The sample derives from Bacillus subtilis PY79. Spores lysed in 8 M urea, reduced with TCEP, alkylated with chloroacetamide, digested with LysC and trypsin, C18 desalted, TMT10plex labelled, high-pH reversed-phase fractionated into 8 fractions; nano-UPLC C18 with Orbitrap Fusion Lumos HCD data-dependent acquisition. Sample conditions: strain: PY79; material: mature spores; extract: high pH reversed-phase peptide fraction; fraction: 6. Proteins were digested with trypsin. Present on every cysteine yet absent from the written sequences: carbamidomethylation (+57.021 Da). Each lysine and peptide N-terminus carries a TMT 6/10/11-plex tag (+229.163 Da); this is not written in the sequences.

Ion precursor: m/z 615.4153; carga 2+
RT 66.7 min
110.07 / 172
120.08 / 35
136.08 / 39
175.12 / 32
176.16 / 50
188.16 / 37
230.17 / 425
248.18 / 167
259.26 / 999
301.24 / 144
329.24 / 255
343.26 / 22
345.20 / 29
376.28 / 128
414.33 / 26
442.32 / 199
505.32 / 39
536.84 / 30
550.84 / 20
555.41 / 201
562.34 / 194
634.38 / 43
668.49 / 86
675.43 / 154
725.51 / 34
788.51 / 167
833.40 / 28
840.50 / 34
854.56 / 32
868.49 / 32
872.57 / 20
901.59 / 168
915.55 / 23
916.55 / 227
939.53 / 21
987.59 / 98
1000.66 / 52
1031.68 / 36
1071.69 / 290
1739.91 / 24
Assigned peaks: 376.28: y1, 505.32: y2, 562.34: y3, 675.43: y4, 788.51: y5, 901.59: y6, 329.24: b1, 442.32: b2, 555.41: b3, 668.49: b4, 725.51: b5, 854.56: b6, 301.24: a1, 414.33: a2, 230.17: intact tag
Best candidate: VILLGEK 0.99
Molecular formula: C52[13C]8H106N10[15N]2O14
Precursor error: -0.0 ppm
Intensity explained: 47%
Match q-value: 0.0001
Organism: Bacillus subtilis
Observed mass: 1228.816 Da
Stretches of unproven order: none